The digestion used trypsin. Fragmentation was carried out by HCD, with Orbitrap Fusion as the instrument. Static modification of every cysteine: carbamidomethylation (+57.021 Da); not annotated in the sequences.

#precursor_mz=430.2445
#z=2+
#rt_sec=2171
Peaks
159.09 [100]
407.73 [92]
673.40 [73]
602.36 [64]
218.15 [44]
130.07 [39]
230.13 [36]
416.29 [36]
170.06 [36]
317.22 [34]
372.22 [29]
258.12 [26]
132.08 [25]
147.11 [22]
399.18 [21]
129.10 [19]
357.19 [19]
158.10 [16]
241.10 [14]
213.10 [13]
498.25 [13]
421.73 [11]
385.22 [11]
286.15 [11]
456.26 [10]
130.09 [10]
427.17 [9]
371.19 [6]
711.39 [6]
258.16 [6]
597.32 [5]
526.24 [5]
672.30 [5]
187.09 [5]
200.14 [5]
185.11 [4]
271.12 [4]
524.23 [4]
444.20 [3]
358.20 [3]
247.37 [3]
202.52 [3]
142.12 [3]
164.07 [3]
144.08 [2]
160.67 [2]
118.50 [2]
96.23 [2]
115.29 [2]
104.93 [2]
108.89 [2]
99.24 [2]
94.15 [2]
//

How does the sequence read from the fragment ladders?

The precursor has m/z 430.2445 and charge 2+, which gives a neutral mass of 858.474 Da.

y ions read from the C-terminal end; the starting point is water plus a proton (19.018):
y1 147.11: +128.09 = K
y2 218.15: +71.04 = A
y3 317.22: +99.07 = V
y4 416.29: +99.07 = V
y5 602.36: +186.07 = W
y6 673.40: +71.04 = A
Going from the last y ion to the whole peptide (MH+): 186.08 = W

b series, read from the N-terminus, starting from a proton (1.007):
b2 258.12: +257.11 = a gap, perhaps A + W, or E + Q
b3 444.20: +186.08 = W

WAWVVAK, calculated mass 858.475 Da, is the peptide that was matched.

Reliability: 99%
What each peak is:
  147.11 y1
  218.15 y2
  317.22 y3
  416.29 y4
  602.36 y5
  673.40 y6
  258.12 b2
  444.20 b3
  129.10 y1-H2O
  130.09 y1-NH3
  200.14 y2-H2O
  230.13 a2
  421.73 prec-NH3²⁺
  286.15 internal-WV
  357.19 internal-AWV
  385.22 internal-WVV
  456.26 internal-AWVV
  159.09 imm W